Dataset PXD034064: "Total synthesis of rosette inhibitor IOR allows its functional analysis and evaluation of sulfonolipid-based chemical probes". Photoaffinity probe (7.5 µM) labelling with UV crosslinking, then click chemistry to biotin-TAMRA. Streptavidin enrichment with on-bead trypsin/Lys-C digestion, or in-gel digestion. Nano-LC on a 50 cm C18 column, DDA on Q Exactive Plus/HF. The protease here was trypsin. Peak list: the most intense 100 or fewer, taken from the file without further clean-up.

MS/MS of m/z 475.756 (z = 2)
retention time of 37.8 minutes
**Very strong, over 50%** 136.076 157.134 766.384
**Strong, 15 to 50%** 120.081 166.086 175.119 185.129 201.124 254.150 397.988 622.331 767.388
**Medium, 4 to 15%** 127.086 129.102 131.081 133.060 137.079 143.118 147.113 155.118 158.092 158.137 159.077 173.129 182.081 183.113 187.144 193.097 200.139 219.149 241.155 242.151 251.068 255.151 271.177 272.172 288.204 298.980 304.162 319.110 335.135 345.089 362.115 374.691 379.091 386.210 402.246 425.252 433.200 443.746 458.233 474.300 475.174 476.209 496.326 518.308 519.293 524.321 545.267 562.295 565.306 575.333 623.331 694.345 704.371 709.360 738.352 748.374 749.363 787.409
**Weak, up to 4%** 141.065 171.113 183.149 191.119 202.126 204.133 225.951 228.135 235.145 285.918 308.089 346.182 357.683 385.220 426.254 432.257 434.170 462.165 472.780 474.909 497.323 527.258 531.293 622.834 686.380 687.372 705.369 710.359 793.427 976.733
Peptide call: ALGSGYNIR, 99%
Mods: none
Monoisotopic mass: 949.4981 Da
Backbone bonds with an ion: 7 of 8
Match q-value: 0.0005
Protein: DNA helicase (PTSG_12543, F2UEA6)
Residues: 1025-1033
Precursor neutral mass: 949.497 Da
Labelled peaks:
mz,ion
136.076,Y immonium
137.079,Y immonium iso1
143.118,internal LG-CO
157.134,a2
158.092,y1-NH3
158.137,a2 iso1
171.113,internal LG
175.119,y1
185.129,b2
200.139,internal NI-CO
228.135,internal NI
242.151,b3
271.177,y2-NH3
288.204,y2
335.135,internal GYN
346.182,y6-H2O++
374.691,y7-H2O++
385.220,y3-NH3
402.246,y3
565.306,y4
622.331,y5
623.331,y5 iso1
709.360,y6
710.359,y6 iso1
748.374,y7-H2O
749.363,y7-NH3
766.384,y7
767.388,y7 iso1